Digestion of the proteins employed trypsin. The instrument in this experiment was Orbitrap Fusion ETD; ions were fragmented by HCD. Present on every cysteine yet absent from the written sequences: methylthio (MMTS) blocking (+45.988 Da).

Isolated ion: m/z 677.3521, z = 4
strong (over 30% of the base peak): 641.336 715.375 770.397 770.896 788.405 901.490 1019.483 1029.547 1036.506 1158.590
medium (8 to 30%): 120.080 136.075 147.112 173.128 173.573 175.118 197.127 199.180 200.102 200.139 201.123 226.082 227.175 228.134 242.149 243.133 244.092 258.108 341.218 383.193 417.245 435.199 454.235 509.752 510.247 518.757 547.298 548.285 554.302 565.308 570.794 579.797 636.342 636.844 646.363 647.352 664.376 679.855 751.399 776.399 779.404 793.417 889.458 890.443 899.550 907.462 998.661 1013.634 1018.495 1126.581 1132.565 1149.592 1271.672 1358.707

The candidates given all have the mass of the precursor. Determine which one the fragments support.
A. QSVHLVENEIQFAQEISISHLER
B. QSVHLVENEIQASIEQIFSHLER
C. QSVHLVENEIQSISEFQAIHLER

B: QSVHLVENEIQASIEQIFSHLER. The counts of b and y ions that match are 14 for A, 23 for B and 13 for C.

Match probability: 0.99
Fragment annotation: 788.405 -> y6 | 1036.506 -> b9 | 770.896 -> y13-NH3++ | 1158.590 -> y9 | 641.336 -> y5 | 901.490 -> y7 | 1029.547 -> y8 | 1019.483 -> b9-NH3 | 770.397 -> y6-H2O | 715.375 -> y12++ | 120.080 -> imm(F) | 647.352 -> b6-NH3 | 890.443 -> b8-NH3 | 679.855 -> y11++ | 776.399 -> b7-NH3 | 1358.707 -> y11 | 907.462 -> b8 | 554.302 -> y4 | 548.285 -> b5-NH3 | 793.417 -> b7 | 779.404 -> y13++ | 1018.495 -> b9-H2O | 510.247 -> b9-NH3++ | 664.376 -> b6 | 565.308 -> b5 | 201.123 -> internal SI | 173.128 -> internal SI-CO | 175.118 -> y1 | 435.199 -> b4-NH3 | 509.752 -> b9-H2O++ | 1271.672 -> y10 | 570.794 -> y9-H2O++ | 518.757 -> b9++ | 417.245 -> y3 | 242.149 -> internal IQ | 579.797 -> y9++ | 1149.592 -> b10 | 454.235 -> b8++ | 547.298 -> b5-H2O | 226.082 -> internal EN-H2O | 243.133 -> internal EI | 646.363 -> b6-H2O | 200.102 -> internal QA | 244.092 -> internal EN | 258.108 -> internal EQ | 1132.565 -> b10-NH3 | 636.844 -> y10++ 13C | 889.458 -> b8-H2O | 636.342 -> y10++